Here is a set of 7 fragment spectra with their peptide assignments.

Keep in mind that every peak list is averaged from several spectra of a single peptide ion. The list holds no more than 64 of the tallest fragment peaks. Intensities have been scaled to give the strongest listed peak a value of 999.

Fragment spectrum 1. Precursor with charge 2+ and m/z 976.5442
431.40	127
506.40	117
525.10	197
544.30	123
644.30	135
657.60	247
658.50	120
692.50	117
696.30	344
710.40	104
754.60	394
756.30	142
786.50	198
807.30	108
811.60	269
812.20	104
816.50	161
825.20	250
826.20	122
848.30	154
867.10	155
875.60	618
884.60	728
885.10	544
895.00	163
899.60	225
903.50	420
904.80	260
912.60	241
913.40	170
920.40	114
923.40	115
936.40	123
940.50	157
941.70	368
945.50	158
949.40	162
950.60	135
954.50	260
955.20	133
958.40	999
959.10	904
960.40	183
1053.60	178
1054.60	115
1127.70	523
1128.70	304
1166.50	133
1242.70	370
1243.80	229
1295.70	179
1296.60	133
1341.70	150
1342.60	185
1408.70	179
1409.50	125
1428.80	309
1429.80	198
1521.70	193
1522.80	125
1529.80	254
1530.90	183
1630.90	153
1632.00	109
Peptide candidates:
* LAHTTSVDEVLELLAGRK (99%)
Explained intensity: 49% | Order not shown by the fragments: L1-A2, A15-R17
Marked peaks:
431.40	127	y4
506.40	117	n/a
525.10	197	n/a
544.30	123	y5
644.30	135	n/a
657.60	247	y6
658.50	120	y6 iso1
692.50	117	n/a
696.30	344	n/a
710.40	104	b7
754.60	394	n/a
756.30	142	n/a
786.50	198	y7
807.30	108	n/a
811.60	269	n/a
812.20	104	n/a
816.50	161	n/a
825.20	250	n/a
826.20	122	n/a
848.30	154	n/a
867.10	155	n/a
875.60	618	y16-H2O²⁺
884.60	728	y16²⁺
885.10	544	n/a
895.00	163	n/a
899.60	225	y8
903.50	420	b17²⁺
904.80	260	n/a
912.60	241	n/a
913.40	170	n/a
920.40	114	n/a
923.40	115	n/a
936.40	123	b9-H2O
940.50	157	n/a
941.70	368	n/a
945.50	158	n/a
949.40	162	n/a
950.60	135	n/a
954.50	260	b9
955.20	133	n/a
958.40	999	n/a
959.10	904	n/a
960.40	183	n/a
1053.60	178	b10
1054.60	115	b10 iso1
1127.70	523	y10
1128.70	304	y10 iso1
1166.50	133	b11
1242.70	370	y11
1243.80	229	y11 iso1
1295.70	179	b12
1296.60	133	b12 iso1
1341.70	150	y12
1342.60	185	n/a
1408.70	179	b13
1409.50	125	b13 iso1
1428.80	309	y13
1429.80	198	y13 iso1
1521.70	193	b14
1522.80	125	b14 iso1
1529.80	254	y14
1530.90	183	y14 iso1
1630.90	153	y15
1632.00	109	y15 iso1

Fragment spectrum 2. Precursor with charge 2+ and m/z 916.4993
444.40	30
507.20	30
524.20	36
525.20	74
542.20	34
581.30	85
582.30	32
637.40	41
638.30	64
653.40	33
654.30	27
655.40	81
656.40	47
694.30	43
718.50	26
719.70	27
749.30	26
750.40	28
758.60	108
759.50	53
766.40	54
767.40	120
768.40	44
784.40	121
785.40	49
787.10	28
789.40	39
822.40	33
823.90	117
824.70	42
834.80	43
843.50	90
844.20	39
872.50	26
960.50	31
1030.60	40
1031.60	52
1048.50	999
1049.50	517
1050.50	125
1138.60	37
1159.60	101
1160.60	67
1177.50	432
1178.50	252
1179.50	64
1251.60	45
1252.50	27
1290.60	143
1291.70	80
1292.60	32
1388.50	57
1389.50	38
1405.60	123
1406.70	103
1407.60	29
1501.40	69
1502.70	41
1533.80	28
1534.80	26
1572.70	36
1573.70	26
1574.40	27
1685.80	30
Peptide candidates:
* GQIQDIEPEQIHLAIK (99%)
Explained intensity: 80% | Order not shown by the fragments: G1-Q2, P8-E9, L13-A14
Marked peaks:
444.40	30	n/a
507.20	30	n/a
524.20	36	b5-H2O
525.20	74	b5-NH3
542.20	34	b5
581.30	85	y5
582.30	32	y5 iso1
637.40	41	n/a
638.30	64	b6-NH3
653.40	33	n/a
654.30	27	n/a
655.40	81	b6
656.40	47	n/a
694.30	43	y6
718.50	26	n/a
719.70	27	n/a
749.30	26	n/a
750.40	28	n/a
758.60	108	y13-H2O²⁺
759.50	53	n/a
766.40	54	b7-H2O
767.40	120	y13²⁺ or b7-NH3
768.40	44	n/a
784.40	121	b7
785.40	49	b7 iso1
787.10	28	n/a
789.40	39	n/a
822.40	33	y7
823.90	117	y14²⁺
824.70	42	n/a
834.80	43	n/a
843.50	90	b15²⁺
844.20	39	n/a
872.50	26	n/a
960.50	31	n/a
1030.60	40	y9-H2O
1031.60	52	y9-NH3
1048.50	999	y9
1049.50	517	y9 iso1
1050.50	125	n/a
1138.60	37	b10
1159.60	101	y10-H2O
1160.60	67	n/a
1177.50	432	y10
1178.50	252	y10 iso1
1179.50	64	n/a
1251.60	45	b11
1252.50	27	b11 iso1
1290.60	143	y11
1291.70	80	y11 iso1
1292.60	32	n/a
1388.50	57	b12
1389.50	38	b12 iso1
1405.60	123	y12
1406.70	103	y12 iso1
1407.60	29	n/a
1501.40	69	n/a
1502.70	41	n/a
1533.80	28	y13
1534.80	26	y13 iso1
1572.70	36	b14
1573.70	26	b14 iso1
1574.40	27	n/a
1685.80	30	b15

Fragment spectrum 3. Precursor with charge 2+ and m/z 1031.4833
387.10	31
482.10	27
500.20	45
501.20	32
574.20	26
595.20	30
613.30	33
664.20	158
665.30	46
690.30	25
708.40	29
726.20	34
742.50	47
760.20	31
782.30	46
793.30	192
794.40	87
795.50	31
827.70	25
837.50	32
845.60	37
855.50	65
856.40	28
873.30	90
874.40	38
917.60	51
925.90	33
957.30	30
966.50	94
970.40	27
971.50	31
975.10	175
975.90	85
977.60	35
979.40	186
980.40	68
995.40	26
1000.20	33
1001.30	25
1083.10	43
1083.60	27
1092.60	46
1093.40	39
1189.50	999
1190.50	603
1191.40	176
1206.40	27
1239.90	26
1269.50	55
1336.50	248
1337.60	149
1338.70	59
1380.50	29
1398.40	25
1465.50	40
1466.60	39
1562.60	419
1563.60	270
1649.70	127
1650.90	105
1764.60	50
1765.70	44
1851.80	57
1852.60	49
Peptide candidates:
* LPSDSPEFPLWEYYYR (99%)
Explained intensity: 74% | Order not shown by the fragments: Y14-R16
Marked peaks:
387.10	31	n/a
482.10	27	b5-H2O
500.20	45	b5
501.20	32	y3
574.20	26	n/a
595.20	30	y8²⁺
613.30	33	n/a
664.20	158	y4
665.30	46	y4 iso1
690.30	25	n/a
708.40	29	n/a
726.20	34	b7
742.50	47	n/a
760.20	31	n/a
782.30	46	n/a
793.30	192	y5
794.40	87	y5 iso1
795.50	31	n/a
827.70	25	n/a
837.50	32	n/a
845.60	37	n/a
855.50	65	n/a
856.40	28	n/a
873.30	90	b8
874.40	38	b8 iso1
917.60	51	n/a
925.90	33	n/a
957.30	30	n/a
966.50	94	n/a
970.40	27	b9
971.50	31	n/a
975.10	175	y15²⁺
975.90	85	n/a
977.60	35	n/a
979.40	186	y6
980.40	68	y6 iso1
995.40	26	n/a
1000.20	33	n/a
1001.30	25	n/a
1083.10	43	n/a
1083.60	27	n/a
1092.60	46	n/a
1093.40	39	n/a
1189.50	999	y8
1190.50	603	y8 iso1
1191.40	176	n/a
1206.40	27	n/a
1239.90	26	n/a
1269.50	55	b11
1336.50	248	y9
1337.60	149	y9 iso1
1338.70	59	n/a
1380.50	29	b12-H2O
1398.40	25	n/a
1465.50	40	y10
1466.60	39	y10 iso1
1562.60	419	y11
1563.60	270	y11 iso1
1649.70	127	y12
1650.90	105	n/a
1764.60	50	y13
1765.70	44	y13 iso1
1851.80	57	y14
1852.60	49	n/a

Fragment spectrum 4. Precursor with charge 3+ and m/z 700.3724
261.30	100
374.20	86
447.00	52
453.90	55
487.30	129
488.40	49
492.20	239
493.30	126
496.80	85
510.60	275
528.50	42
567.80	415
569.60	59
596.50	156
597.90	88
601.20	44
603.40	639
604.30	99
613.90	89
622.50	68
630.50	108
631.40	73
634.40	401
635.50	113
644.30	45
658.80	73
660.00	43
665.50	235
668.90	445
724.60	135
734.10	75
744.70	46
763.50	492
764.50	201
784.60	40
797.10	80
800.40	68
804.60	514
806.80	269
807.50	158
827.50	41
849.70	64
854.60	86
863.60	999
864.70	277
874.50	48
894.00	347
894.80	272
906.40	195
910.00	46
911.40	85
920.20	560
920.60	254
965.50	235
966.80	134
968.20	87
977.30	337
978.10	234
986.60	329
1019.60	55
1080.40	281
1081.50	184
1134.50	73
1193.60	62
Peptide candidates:
* KIIHPMGEIDAMEFLINK (99%)
Explained intensity: 65% | Order not shown by the fragments: K1-H4, P5-E8
Marked peaks:
261.30	100	y2
374.20	86	y3
447.00	52	n/a
453.90	55	b8²⁺
487.30	129	y4
488.40	49	y4 iso1
492.20	239	b4
493.30	126	n/a
496.80	85	n/a
510.60	275	b9²⁺
528.50	42	n/a
567.80	415	b10²⁺
569.60	59	n/a
596.50	156	n/a
597.90	88	n/a
601.20	44	n/a
603.40	639	b11²⁺
604.30	99	n/a
613.90	89	n/a
622.50	68	n/a
630.50	108	n/a
631.40	73	n/a
634.40	401	y5
635.50	113	y5 iso1
644.30	45	n/a
658.80	73	n/a
660.00	43	n/a
665.50	235	n/a
668.90	445	b12²⁺
724.60	135	b13-H2O²⁺
734.10	75	n/a
744.70	46	n/a
763.50	492	y6
764.50	201	y6 iso1
784.60	40	n/a
797.10	80	n/a
800.40	68	n/a
804.60	514	y14²⁺
806.80	269	b14²⁺
807.50	158	n/a
827.50	41	n/a
849.70	64	n/a
854.60	86	b15-H2O²⁺
863.60	999	b15²⁺
864.70	277	n/a
874.50	48	n/a
894.00	347	n/a
894.80	272	n/a
906.40	195	b8
910.00	46	n/a
911.40	85	n/a
920.20	560	b16²⁺
920.60	254	n/a
965.50	235	y8
966.80	134	n/a
968.20	87	b17-H2O²⁺
977.30	337	b17²⁺
978.10	234	n/a
986.60	329	n/a
1019.60	55	b9
1080.40	281	y9
1081.50	184	y9 iso1
1134.50	73	b10
1193.60	62	y10

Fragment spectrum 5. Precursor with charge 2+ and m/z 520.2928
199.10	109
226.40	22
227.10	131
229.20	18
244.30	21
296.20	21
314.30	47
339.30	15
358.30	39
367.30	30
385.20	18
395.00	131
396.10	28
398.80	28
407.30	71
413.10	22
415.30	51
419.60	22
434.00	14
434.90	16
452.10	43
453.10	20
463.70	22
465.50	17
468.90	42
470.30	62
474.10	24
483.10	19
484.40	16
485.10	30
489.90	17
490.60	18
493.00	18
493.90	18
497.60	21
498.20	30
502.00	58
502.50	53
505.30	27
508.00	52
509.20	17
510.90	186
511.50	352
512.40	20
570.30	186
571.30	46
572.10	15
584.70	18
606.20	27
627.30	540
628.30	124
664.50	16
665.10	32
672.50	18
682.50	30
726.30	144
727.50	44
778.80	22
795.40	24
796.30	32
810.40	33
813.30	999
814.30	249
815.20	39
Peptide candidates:
* LISVGPDNPK (99%)
Explained intensity: 66% | Order not shown by the fragments: P6-D7, P9-K10
Marked peaks:
199.10	109	a2
226.40	22	n/a
227.10	131	b2
229.20	18	n/a
244.30	21	y2
296.20	21	b3-H2O
314.30	47	n/a
339.30	15	n/a
358.30	39	y3
367.30	30	n/a
385.20	18	n/a
395.00	131	n/a
396.10	28	n/a
398.80	28	n/a
407.30	71	n/a
413.10	22	n/a
415.30	51	n/a
419.60	22	n/a
434.00	14	n/a
434.90	16	n/a
452.10	43	n/a
453.10	20	n/a
463.70	22	n/a
465.50	17	n/a
468.90	42	n/a
470.30	62	b5
474.10	24	n/a
483.10	19	n/a
484.40	16	n/a
485.10	30	n/a
489.90	17	n/a
490.60	18	n/a
493.00	18	n/a
493.90	18	n/a
497.60	21	n/a
498.20	30	n/a
502.00	58	n/a
502.50	53	n/a
505.30	27	n/a
508.00	52	n/a
509.20	17	n/a
510.90	186	n/a
511.50	352	parent-H2O²⁺
512.40	20	n/a
570.30	186	y5
571.30	46	y5 iso1
572.10	15	n/a
584.70	18	n/a
606.20	27	n/a
627.30	540	y6
628.30	124	y6 iso1
664.50	16	n/a
665.10	32	n/a
672.50	18	n/a
682.50	30	b7
726.30	144	y7
727.50	44	n/a
778.80	22	n/a
795.40	24	y8-H2O
796.30	32	n/a
810.40	33	n/a
813.30	999	y8
814.30	249	y8 iso1
815.20	39	n/a

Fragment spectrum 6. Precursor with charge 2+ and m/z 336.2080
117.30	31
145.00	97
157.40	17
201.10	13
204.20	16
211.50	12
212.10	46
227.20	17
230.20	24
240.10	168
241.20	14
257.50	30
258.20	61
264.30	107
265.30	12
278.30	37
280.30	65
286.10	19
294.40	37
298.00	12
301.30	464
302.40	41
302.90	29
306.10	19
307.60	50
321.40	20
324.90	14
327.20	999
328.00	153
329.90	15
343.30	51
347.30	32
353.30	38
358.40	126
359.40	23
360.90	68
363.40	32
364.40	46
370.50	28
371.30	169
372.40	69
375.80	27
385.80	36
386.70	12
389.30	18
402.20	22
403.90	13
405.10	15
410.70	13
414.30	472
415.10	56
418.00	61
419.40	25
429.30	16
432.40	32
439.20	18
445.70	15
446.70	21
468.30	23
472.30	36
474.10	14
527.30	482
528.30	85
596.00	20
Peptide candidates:
* GSLLPGK (98%)
Explained intensity: 67% | Order not shown by the fragments: G1-S2, G6-K7
Marked peaks:
117.30	31	n/a
145.00	97	b2
157.40	17	n/a
201.10	13	n/a
204.20	16	n/a
211.50	12	n/a
212.10	46	n/a
227.20	17	n/a
230.20	24	a3
240.10	168	b3-H2O
241.20	14	n/a
257.50	30	n/a
258.20	61	b3
264.30	107	y5²⁺
265.30	12	n/a
278.30	37	n/a
280.30	65	n/a
286.10	19	n/a
294.40	37	n/a
298.00	12	n/a
301.30	464	y3
302.40	41	n/a
302.90	29	n/a
306.10	19	n/a
307.60	50	n/a
321.40	20	n/a
324.90	14	n/a
327.20	999	parent-H2O²⁺
328.00	153	n/a
329.90	15	n/a
343.30	51	n/a
347.30	32	n/a
353.30	38	b4-H2O
358.40	126	n/a
359.40	23	n/a
360.90	68	n/a
363.40	32	n/a
364.40	46	n/a
370.50	28	n/a
371.30	169	b4
372.40	69	n/a
375.80	27	n/a
385.80	36	n/a
386.70	12	n/a
389.30	18	n/a
402.20	22	n/a
403.90	13	n/a
405.10	15	n/a
410.70	13	n/a
414.30	472	y4
415.10	56	y4 iso1
418.00	61	n/a
419.40	25	n/a
429.30	16	n/a
432.40	32	n/a
439.20	18	n/a
445.70	15	n/a
446.70	21	n/a
468.30	23	b5
472.30	36	n/a
474.10	14	n/a
527.30	482	y5
528.30	85	y5 iso1
596.00	20	n/a

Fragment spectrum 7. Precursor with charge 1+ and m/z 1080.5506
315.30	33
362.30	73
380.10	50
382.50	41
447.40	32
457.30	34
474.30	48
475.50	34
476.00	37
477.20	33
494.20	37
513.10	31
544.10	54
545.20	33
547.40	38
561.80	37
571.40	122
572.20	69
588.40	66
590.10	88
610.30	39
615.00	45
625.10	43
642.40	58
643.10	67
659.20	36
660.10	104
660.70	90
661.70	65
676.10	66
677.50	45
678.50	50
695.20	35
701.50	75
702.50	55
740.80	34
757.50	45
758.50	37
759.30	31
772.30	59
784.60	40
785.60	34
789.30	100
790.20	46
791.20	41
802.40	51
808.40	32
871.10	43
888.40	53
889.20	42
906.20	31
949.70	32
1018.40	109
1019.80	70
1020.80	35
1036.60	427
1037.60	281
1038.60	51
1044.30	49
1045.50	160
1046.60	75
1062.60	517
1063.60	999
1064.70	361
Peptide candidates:
* MFTINAEVR (99%)
Explained intensity: 33% | Order not shown by the fragments: M1-R9
Marked peaks:
315.30	33	n/a
362.30	73	n/a
380.10	50	n/a
382.50	41	n/a
447.40	32	n/a
457.30	34	n/a
474.30	48	n/a
475.50	34	n/a
476.00	37	n/a
477.20	33	n/a
494.20	37	n/a
513.10	31	n/a
544.10	54	n/a
545.20	33	n/a
547.40	38	n/a
561.80	37	n/a
571.40	122	y5-NH3
572.20	69	n/a
588.40	66	n/a
590.10	88	n/a
610.30	39	n/a
615.00	45	n/a
625.10	43	n/a
642.40	58	n/a
643.10	67	n/a
659.20	36	n/a
660.10	104	b6-H2O
660.70	90	n/a
661.70	65	n/a
676.10	66	n/a
677.50	45	n/a
678.50	50	n/a
695.20	35	n/a
701.50	75	n/a
702.50	55	n/a
740.80	34	n/a
757.50	45	n/a
758.50	37	n/a
759.30	31	n/a
772.30	59	n/a
784.60	40	n/a
785.60	34	n/a
789.30	100	b7-H2O
790.20	46	b7-H2O iso1
791.20	41	n/a
802.40	51	n/a
808.40	32	n/a
871.10	43	n/a
888.40	53	n/a
889.20	42	n/a
906.20	31	n/a
949.70	32	n/a
1018.40	109	n/a
1019.80	70	n/a
1020.80	35	n/a
1036.60	427	n/a
1037.60	281	n/a
1038.60	51	n/a
1044.30	49	n/a
1045.50	160	n/a
1046.60	75	n/a
1062.60	517	parent-H2O
1063.60	999	parent-NH3
1064.70	361	n/a

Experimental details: Derived from Escherichia coli. Dissociation method: CID. The fragment scans are low resolution (about ±0.5 m/z).